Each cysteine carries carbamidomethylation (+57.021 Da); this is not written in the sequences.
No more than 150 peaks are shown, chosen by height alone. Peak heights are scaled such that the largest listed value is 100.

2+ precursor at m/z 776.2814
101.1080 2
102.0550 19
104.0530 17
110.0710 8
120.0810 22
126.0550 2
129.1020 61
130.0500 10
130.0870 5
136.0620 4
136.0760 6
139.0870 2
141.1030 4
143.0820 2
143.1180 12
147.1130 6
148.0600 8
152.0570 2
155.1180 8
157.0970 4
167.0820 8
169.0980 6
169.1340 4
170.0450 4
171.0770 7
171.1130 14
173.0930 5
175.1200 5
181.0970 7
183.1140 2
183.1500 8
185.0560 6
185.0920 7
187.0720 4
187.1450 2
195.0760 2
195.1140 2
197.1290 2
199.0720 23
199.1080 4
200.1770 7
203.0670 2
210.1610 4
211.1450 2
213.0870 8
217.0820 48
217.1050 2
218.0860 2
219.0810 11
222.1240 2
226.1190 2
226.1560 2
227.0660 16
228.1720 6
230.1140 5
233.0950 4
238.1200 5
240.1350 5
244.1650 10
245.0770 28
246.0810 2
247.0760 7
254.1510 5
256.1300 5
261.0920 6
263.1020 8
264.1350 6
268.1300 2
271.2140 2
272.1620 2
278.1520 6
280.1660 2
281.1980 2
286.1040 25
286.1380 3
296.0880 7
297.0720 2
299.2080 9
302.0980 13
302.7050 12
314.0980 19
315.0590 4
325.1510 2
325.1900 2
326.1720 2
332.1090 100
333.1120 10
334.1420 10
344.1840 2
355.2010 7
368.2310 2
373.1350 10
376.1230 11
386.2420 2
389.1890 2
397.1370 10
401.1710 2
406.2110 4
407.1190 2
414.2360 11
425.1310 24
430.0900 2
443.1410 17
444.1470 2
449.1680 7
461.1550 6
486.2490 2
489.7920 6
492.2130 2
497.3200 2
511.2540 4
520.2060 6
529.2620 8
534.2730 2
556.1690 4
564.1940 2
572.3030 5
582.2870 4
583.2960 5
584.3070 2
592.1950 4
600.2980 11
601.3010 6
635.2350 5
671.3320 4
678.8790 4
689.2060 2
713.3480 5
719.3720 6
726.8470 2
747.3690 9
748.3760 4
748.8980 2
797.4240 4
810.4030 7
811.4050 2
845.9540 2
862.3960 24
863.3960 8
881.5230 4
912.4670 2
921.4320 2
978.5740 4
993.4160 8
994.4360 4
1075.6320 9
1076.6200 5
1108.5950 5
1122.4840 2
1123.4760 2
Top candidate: KVADDAFDMEDS[+79.9663]E (confident, 99%)
Modified residues: phosphorylation on S12
Precursor mass error: -0.1 ppm
Explained intensity: 39%
Bond coverage: 10 of 12
Taxon: Neurospora crassa
Order not fixed by the main ion series: K1-V2, M9-E10
Fragment matches:
148.0600,y1
315.0590,y2
430.0900,y3
228.1720,b2
299.2080,b3
414.2360,b4
529.2620,b5
600.2980,b6
747.3690,b7
862.3960,b8
1122.4840,b10
130.0500,y1-H2O
217.0820,y2-H3PO4
332.1090,y3-H3PO4
461.1550,y4-H3PO4
592.1950,y5-H3PO4
210.1610,b2-H2O
211.1450,b2-NH3
281.1980,b3-H2O
511.2540,b5-H2O
582.2870,b6-H2O
101.1080,a1
200.1770,a2
271.2140,a3
386.2420,a4
572.3030,a6
719.3720,a7
286.1380,VAD internal
302.0980,ADD internal
334.1420,DAF internal
373.1350,ADDA internal
449.1680,DDAF internal
102.0550,imm(E)
104.0530,imm(M)
120.0810,imm(F)
218.0860,y2-H3PO4 isotope
333.1120,y3-H3PO4 isotope
601.3010,b6 isotope
748.3760,b7 isotope
863.3960,b8 isotope

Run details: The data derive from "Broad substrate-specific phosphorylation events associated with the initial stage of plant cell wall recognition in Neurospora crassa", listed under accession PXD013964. This one is from Neurospora crassa. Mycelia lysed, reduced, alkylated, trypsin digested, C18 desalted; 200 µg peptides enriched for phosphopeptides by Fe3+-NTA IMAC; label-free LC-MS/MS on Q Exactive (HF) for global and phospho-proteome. Conditions of this sample: strain: FGSC 2489; genotype: wild type; medium: Vogel's salts, pre-grown on 2% sucrose; treatment: cellobiose; dose: 0.5%; time: 2 minute; extract: IMAC phosphopeptide enrichment. Protein cleavage by trypsin.